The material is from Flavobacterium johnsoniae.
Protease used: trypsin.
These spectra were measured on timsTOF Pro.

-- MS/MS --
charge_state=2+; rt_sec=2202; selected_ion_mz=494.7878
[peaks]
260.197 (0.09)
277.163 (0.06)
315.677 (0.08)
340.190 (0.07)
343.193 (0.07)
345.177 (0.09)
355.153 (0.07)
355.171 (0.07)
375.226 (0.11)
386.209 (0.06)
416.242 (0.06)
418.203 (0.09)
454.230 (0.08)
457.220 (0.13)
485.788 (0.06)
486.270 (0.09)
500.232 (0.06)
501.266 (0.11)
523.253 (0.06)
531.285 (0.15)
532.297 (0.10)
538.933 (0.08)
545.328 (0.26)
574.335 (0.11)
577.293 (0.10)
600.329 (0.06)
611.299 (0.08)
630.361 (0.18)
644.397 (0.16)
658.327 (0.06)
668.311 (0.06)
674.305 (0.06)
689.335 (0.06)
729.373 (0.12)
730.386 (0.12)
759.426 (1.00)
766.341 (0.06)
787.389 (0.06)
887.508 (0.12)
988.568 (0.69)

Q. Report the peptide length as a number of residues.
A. Residue count: 9.

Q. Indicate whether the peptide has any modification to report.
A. No, none.

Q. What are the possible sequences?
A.
  TKDVGIDIK	0.99

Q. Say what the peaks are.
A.
y2	260.197
y3	375.226
y5	545.328
y6	644.397
y7	759.426
b3	345.177
b5	501.266
b7	729.373
p-NH3^2	486.270
p	988.568